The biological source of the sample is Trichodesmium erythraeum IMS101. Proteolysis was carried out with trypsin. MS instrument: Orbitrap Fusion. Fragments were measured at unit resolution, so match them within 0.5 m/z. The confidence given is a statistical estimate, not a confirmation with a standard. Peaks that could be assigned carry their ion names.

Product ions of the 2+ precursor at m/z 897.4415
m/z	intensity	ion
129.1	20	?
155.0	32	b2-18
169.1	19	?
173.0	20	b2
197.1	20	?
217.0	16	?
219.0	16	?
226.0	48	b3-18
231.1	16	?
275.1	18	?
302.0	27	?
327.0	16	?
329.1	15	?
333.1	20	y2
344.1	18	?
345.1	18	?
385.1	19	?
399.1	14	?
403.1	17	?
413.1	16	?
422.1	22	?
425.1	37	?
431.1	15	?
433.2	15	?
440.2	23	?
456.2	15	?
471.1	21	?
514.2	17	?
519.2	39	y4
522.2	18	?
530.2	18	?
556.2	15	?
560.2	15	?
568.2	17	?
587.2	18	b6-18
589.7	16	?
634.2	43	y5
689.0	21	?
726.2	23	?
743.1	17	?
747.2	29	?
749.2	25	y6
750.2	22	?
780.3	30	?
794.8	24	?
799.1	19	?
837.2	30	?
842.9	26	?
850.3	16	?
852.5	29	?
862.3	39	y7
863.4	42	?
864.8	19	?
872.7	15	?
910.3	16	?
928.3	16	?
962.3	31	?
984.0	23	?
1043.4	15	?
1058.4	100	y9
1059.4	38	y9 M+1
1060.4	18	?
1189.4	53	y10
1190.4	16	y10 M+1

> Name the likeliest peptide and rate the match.
ATAFTIMPVLDDGEWK
Reliability: 0.99
Could also be: nothing close

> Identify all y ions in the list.
y2, y4, y5, y6, y7, y9 and y10.

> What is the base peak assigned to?
That's y9 at m/z 1058.4, in other words the last 9 residues (PVLDDGEWK), charge 1+.

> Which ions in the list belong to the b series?
b2.

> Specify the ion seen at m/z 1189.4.
m/z 1189.4 represents y10, namely the last 10 residues (MPVLDDGEWK), charge 1+.